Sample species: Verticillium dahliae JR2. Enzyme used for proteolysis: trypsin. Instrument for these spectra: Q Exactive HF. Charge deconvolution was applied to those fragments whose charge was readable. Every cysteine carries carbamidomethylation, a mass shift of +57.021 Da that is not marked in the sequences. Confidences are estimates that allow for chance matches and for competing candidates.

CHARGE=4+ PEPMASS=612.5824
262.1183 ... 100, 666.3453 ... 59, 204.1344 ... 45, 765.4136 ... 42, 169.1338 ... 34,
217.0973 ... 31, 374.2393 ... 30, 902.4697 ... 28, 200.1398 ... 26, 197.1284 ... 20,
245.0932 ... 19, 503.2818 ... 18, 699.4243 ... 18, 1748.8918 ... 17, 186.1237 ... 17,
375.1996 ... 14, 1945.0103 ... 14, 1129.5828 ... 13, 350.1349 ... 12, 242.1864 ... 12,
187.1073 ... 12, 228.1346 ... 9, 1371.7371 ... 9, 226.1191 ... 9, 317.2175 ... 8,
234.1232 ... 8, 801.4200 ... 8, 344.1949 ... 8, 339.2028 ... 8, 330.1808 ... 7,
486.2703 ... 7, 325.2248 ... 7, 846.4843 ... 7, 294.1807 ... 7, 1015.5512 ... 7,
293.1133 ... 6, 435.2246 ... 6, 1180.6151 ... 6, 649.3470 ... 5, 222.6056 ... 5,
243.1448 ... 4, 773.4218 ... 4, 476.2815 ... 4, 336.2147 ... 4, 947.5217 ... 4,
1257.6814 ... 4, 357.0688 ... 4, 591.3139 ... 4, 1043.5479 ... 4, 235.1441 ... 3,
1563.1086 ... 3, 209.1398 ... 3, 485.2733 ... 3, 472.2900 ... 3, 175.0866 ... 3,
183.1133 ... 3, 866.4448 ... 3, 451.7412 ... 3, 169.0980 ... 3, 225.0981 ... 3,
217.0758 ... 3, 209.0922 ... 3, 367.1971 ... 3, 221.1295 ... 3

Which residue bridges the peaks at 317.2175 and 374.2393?
The gap equals 57.0218 and corresponds to glycine (G), which has a residue mass of 57.0215.

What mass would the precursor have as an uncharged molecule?
The expression (m/z − 1.00728) × 4 evaluates to 2446.300 Da.

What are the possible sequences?
FNIKPVFTENKNIHVYEGIGK (very strong)

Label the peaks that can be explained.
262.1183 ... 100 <b2>, 666.3453 ... 59 <y6>, 204.1344 ... 45 <y2>, 765.4136 ... 42 <y7>, 169.1338 ... 34 <int(PV-28)>,
217.0973 ... 31 <unassigned>, 374.2393 ... 30 <y4>, 902.4697 ... 28 <y8>, 200.1398 ... 26 <int(NI-28)>, 197.1284 ... 20 <int(PV)>,
245.0932 ... 19 <b2-17>, 503.2818 ... 18 <y5>, 699.4243 ... 18 <b6>, 1748.8918 ... 17 <y15>, 186.1237 ... 17 <y2-18>,
375.1996 ... 14 <b3>, 1945.0103 ... 14 <b16>, 1129.5828 ... 13 <y10>, 350.1349 ... 12 <int(YEG)>, 242.1864 ... 12 <int(IK)>,
187.1073 ... 12 <y2-17>, 228.1346 ... 9 <int(NI)>, 1371.7371 ... 9 <y12>, 226.1191 ... 9 <unassigned>, 317.2175 ... 8 <y3>,
234.1232 ... 8 <a2>, 801.4200 ... 8 <y14(2+)>, 344.1949 ... 8 <int(PVF)>, 339.2028 ... 8 <unassigned>, 330.1808 ... 7 <unassigned>,
486.2703 ... 7 <b4-17>, 325.2248 ... 7 <int(KPV)>, 846.4843 ... 7 <b7>, 294.1807 ... 7 <unassigned>, 1015.5512 ... 7 <y9>,
293.1133 ... 6 <int(YE)>, 435.2246 ... 6 <unassigned>, 1180.6151 ... 6 <unassigned>, 649.3470 ... 5 <unassigned>, 222.6056 ... 5 <unassigned>,
243.1448 ... 4 <b4-18(2+)>, 773.4218 ... 4 <b13(2+)>, 476.2815 ... 4 <unassigned>, 336.2147 ... 4 <unassigned>, 947.5217 ... 4 <b8>,
1257.6814 ... 4 <y11>, 357.0688 ... 4 <unassigned>, 591.3139 ... 4 <unassigned>, 1043.5479 ... 4 <unassigned>, 235.1441 ... 3 <unassigned>,
1563.1086 ... 3 <unassigned>, 209.1398 ... 3 <unassigned>, 485.2733 ... 3 <y5-18>, 472.2900 ... 3 <int(KPVF)>, 175.0866 ... 3 <unassigned>,
183.1133 ... 3 <unassigned>, 866.4448 ... 3 <y15-17(2+)>, 451.7412 ... 3 <y8(2+)>, 169.0980 ... 3 <unassigned>, 225.0981 ... 3 <unassigned>,
217.0758 ... 3 <unassigned>, 209.0922 ... 3 <unassigned>, 367.1971 ... 3 <unassigned>, 221.1295 ... 3 <unassigned>

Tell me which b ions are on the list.
b2, b3, b6, b7, b8, b13 and b16.

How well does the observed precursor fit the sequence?
Calc. m/z 612.5825, error -0.2 ppm.